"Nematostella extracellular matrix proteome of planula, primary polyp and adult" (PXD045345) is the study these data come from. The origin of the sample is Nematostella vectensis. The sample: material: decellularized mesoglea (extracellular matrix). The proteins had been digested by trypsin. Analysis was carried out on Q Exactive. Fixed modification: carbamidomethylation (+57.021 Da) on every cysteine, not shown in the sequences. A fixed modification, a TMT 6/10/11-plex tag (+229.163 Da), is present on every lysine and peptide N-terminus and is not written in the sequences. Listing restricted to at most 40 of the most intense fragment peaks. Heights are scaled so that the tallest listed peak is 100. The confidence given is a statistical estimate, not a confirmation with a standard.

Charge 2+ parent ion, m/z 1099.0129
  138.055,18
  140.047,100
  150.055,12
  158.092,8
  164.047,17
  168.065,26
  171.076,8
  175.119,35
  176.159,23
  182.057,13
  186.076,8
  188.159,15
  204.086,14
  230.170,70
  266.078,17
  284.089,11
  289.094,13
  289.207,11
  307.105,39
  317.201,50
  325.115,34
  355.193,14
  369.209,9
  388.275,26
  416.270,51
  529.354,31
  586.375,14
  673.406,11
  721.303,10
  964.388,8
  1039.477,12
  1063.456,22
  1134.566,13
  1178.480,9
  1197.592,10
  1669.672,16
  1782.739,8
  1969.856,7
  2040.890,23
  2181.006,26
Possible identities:
1. SVLGSSCVDVNECNNSAR, 0.99
Calculated mass: 2196.0102 Da; Error: +0.5 ppm; Cleavages seen: 10 of 17; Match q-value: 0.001; Species: Nematostella vectensis
Peak annotations:
y1-NH3	158.092
y1	175.119
tag ion	230.170
a1	289.207
b1	317.201
a2	388.275
b2	416.270
b3	529.354
b4	586.375
b5	673.406
y6	721.303
y8	964.388
y9	1063.456
b9	1134.566
y10	1178.480